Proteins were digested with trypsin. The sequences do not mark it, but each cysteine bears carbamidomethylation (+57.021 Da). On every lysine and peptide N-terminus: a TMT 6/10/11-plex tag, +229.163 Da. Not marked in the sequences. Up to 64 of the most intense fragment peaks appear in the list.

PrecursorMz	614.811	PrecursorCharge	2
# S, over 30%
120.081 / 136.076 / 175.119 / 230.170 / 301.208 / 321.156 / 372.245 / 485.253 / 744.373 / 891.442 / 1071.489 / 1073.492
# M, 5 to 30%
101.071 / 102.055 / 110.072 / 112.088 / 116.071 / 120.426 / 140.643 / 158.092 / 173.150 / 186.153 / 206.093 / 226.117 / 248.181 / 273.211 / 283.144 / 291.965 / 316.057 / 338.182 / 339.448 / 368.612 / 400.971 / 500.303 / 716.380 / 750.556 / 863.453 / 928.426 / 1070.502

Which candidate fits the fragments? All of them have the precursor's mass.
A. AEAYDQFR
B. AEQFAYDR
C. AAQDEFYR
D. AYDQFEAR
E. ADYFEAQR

Chosen: C (AAQDEFYR).

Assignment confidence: near certain, 99%
Interpreted peaks:
175.119	y1
338.182	y2
485.253	y3
301.208	b1
372.245	b2
500.303	b3
744.373	b5
891.442	b6
158.092	y1-NH3
321.156	y2-NH3
273.211	a1
716.380	a5
101.071	Imm-Q
102.055	Imm-E
112.088	Imm-R-NH3
120.081	Imm-F
136.076	Imm-Y
230.170	whole tag